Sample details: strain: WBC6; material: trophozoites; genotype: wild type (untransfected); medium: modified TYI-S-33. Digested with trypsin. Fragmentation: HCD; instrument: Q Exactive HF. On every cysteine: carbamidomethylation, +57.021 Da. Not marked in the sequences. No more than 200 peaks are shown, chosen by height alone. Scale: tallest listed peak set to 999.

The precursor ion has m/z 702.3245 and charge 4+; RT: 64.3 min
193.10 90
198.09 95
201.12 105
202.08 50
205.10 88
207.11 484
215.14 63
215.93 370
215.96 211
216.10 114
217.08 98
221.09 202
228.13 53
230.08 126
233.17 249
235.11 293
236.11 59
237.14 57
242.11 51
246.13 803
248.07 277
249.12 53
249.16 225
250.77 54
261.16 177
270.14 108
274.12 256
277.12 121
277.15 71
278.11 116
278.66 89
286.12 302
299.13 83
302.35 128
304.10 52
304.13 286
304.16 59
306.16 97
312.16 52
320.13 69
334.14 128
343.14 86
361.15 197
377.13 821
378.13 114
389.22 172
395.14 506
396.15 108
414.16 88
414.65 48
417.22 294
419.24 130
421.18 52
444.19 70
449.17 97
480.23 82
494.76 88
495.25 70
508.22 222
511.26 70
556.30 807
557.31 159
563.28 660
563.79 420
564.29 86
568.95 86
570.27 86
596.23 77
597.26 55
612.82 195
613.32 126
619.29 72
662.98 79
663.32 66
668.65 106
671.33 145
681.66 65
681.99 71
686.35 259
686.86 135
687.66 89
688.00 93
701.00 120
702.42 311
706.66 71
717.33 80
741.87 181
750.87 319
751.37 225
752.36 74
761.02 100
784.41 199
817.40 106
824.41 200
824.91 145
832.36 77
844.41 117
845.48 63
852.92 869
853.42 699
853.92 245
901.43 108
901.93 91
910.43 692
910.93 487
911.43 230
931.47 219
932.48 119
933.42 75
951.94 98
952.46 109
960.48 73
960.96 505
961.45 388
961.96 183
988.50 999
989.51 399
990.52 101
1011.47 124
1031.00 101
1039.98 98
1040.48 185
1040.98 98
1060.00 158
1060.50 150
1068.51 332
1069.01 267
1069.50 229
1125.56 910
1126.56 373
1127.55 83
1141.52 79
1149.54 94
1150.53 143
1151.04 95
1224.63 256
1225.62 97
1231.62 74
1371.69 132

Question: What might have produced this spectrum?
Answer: FSCIYGGTTDGFEFVHGFLDHLMR
Confidence: 99%

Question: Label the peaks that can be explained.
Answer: 306.16: y2, 419.24: y3, 556.30: y4, 278.66: y4²⁺, 671.33: y5, 784.41: y6, 931.47: y7, 988.50: y8, 494.76: y8²⁺, 1125.56: y9, 563.28: y9²⁺, 1224.63: y10, 612.82: y10²⁺, 1371.69: y11, 686.35: y11²⁺, 750.87: y12²⁺, 824.41: y13²⁺, 852.92: y14²⁺, 568.95: y14³⁺, 910.43: y15²⁺, 960.96: y16²⁺, 1011.47: y17²⁺, 1039.98: y18²⁺, 1068.51: y19²⁺, 235.11: b2, 395.14: b3, 508.22: b4, 270.14: y4-NH3²⁺, 741.87: y12-H2O²⁺, 844.41: y14-NH3²⁺, 901.43: y15-H2O²⁺, 951.94: y16-H2O²⁺, 1060.00: y19-NH3²⁺, 1141.52: y20-NH3²⁺, 377.13: b3-H2O, 207.11: a2, 480.23: a4, 193.10: YG-CO internal, 198.09: GGT-H2O internal, 205.10: GF internal, 216.10: GGT internal, 217.08: TD internal, 221.09: YG internal, 233.17: FL-CO internal, 237.14: VH internal, 248.07: SC internal, 249.12: FE-CO internal, 249.16: IY-CO internal, 261.16: FL internal, 277.12: FE internal, 277.15: IY internal, 278.11: YGG internal, 320.13: DGF internal, 334.14: GFE internal, 343.14: SCI-H2O internal, 361.15: SCI internal, 236.11: b2 13C, 378.13: b3-H2O 13C, 396.15: b3 13C, 557.31: y4 13C, 563.79: y9²⁺ 13C, 564.29: y9²⁺ 13C2, 613.32: y10²⁺ 13C, 686.86: y11²⁺ 13C, 751.37: y12²⁺ 13C, 824.91: y13²⁺ 13C, 853.42: y14²⁺ 13C, 853.92: y14²⁺ 13C2, 901.93: y15-H2O²⁺ 13C, 910.93: y15²⁺ 13C, 911.43: y15²⁺ 13C2, 932.48: y7 13C, 961.45: y16²⁺ 13C, 961.96: y16²⁺ 13C2, 989.51: y8 13C, 1060.50: y19-NH3²⁺ 13C, 1069.01: y19²⁺ 13C, 1069.50: y19²⁺ 13C2, 1126.56: y9 13C

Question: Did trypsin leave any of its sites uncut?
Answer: No missed sites.

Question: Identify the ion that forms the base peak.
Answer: The peak at m/z 988.50 is y8: the last 8 residues (GFLDHLMR), charge 1+.

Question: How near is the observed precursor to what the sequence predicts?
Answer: The deviation from the calculated m/z of 702.3243 is +0.3 ppm.